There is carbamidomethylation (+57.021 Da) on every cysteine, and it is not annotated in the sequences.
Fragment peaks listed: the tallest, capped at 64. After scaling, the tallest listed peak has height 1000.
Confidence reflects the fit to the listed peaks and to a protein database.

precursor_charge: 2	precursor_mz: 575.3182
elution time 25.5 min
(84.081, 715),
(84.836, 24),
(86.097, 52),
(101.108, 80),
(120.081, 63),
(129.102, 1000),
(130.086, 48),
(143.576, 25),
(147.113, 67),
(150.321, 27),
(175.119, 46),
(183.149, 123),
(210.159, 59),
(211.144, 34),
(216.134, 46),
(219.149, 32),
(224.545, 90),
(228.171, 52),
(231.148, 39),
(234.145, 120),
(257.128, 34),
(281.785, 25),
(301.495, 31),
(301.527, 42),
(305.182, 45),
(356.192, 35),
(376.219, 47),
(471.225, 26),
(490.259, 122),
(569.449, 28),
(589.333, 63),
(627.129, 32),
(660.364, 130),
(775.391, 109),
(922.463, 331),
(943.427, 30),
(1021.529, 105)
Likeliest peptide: KVFDAVNAASK
Est. probability: 0.99
Alternative assignments: none
Mods: none; Chemical formula: C51H84N14O16; Mass error: +2.5 ppm; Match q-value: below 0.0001; Source protein: ABC transporter substrate-binding protein (OGH68_25845, A0ABY6IC16); Protein's organism: Streptomyces peucetius; Residues the ladder does not order: D4-A5, V6-N7
Fragment annotation: 84.081 (K-NH3 immonium), 101.108 (a1), 120.081 (F immonium), 129.102 (y1-H2O), 130.086 (y1-NH3), 147.113 (y1), 210.159 (b2-H2O), 211.144 (b2-NH3), 216.134 (y2-H2O), 228.171 (b2), 234.145 (y2), 305.182 (y3), 356.192 (int AVNA), 376.219 (y4), 589.333 (y6), 775.391 (y8), 922.463 (y9), 1021.529 (y10)

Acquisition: organism=Streptomyces peucetius subsp. caesius. Protein cleavage by trypsin. The peptide ions were fragmented by HCD; the mass spectrometer was Q Exactive HF.